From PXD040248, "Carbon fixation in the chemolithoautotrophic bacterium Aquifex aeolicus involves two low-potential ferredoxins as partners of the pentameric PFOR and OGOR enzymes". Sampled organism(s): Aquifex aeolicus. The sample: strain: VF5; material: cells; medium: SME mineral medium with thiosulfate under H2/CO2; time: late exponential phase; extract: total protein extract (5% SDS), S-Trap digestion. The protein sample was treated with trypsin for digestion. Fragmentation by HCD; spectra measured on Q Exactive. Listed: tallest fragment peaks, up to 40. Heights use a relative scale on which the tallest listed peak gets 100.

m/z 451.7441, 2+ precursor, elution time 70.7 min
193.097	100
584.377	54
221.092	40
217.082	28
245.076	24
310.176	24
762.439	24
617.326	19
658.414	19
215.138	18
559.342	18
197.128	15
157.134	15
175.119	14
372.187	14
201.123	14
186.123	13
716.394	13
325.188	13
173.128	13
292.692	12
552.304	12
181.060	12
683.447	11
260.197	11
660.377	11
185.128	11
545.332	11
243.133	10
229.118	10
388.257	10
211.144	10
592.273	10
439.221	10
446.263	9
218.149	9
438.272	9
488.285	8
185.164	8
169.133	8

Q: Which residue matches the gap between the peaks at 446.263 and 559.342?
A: Delta = 113.079; match: leucine or isoleucine (L/I) (residue mass 113.084).

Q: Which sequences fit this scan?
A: DEVIDIAK
P(correct): 0.99
Not ruled out: n/a

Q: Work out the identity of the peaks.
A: 201.123 is y(2)-NH3, 217.082 is a(2), 218.149 is y(2), 245.076 is b(2), 439.221 is b(4)-H2O, 446.263 is y(4), 559.342 is y(5), 658.414 is y(6)

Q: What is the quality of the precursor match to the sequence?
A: -2.2 ppm, based on a calculated m/z of 451.7451.

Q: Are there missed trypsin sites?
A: Missed sites: 0.

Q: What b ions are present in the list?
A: b2.

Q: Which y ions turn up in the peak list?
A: y2, y4, y5 and y6.